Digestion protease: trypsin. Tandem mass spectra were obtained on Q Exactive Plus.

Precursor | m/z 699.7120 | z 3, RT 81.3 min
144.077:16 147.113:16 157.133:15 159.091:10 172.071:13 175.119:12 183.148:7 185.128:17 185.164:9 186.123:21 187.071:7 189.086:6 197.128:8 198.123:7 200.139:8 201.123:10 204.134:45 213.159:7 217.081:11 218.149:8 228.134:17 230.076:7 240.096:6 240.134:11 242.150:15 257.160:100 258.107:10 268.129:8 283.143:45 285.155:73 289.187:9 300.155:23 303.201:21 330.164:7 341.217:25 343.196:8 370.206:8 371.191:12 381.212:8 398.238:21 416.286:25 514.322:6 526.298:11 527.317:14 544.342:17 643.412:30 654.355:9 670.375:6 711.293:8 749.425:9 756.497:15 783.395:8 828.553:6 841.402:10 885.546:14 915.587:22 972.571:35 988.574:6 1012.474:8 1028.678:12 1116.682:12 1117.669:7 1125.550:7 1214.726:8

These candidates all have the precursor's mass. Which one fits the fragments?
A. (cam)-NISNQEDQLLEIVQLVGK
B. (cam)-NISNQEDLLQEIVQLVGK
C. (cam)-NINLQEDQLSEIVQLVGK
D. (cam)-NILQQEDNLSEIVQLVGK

D, sequence (cam)-NILQQEDNLSEIVQLVGK. How many b and y ions match? 10 for A, 10 for B, 13 for C and 17 for D.

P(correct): 85%
Fragment annotation: 144.077: a1, 147.113: y1, 172.071: b1, 185.164: int IV-CO, 186.123: y2-H2O, 189.086: int SE-CO, 200.139: int NL-CO, 201.123: int LS, 204.134: y2, 213.159: int IV, 217.081: int SE, 228.134: int NL, 230.076: int DN, 240.096: int QE-H2O, 242.150: int LQ, 257.160: a2, 258.107: int QE, 268.129: b2-NH3, 285.155: b2, 303.201: y3, 330.164: int LSE, 341.217: int IVQ, 370.206: int LQQ, 381.212: b3-NH3, 398.238: b3, 416.286: y4, 526.298: b4, 527.317: y5-NH3, 544.342: y5, 643.412: y6, 654.355: b5, 756.497: y7, 783.395: b6, 885.546: y8, 972.571: y9, 1012.474: b8, 1125.550: b9